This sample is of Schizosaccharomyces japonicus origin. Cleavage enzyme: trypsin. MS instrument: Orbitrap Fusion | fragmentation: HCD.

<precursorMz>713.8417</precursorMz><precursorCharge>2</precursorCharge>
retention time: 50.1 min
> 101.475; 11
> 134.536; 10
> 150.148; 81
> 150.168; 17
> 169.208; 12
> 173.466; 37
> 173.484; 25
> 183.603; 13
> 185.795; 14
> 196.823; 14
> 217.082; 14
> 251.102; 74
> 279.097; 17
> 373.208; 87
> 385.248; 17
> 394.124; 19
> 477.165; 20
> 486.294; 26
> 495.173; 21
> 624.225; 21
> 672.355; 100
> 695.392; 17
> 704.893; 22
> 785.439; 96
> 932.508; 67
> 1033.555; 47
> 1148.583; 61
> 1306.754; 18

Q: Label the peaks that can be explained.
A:
internal-DT 217.082
a2 251.102
b2 279.097
y3 373.208
b3 394.124
b4-H2O 477.165
y4 486.294
b4 495.173
b5-H2O 624.225
y6 672.355
y7 785.439
y8 932.508
y9 1033.555
y10 1148.583

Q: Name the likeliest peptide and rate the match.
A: DYDTFLGELPEK (very strong)

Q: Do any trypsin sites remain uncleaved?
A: There are none.

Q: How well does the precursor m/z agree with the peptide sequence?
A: The calculated m/z is 713.8405, so the error is +1.7 ppm.

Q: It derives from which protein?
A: Cofilin (adf1, B6K344), residues 49 to 60.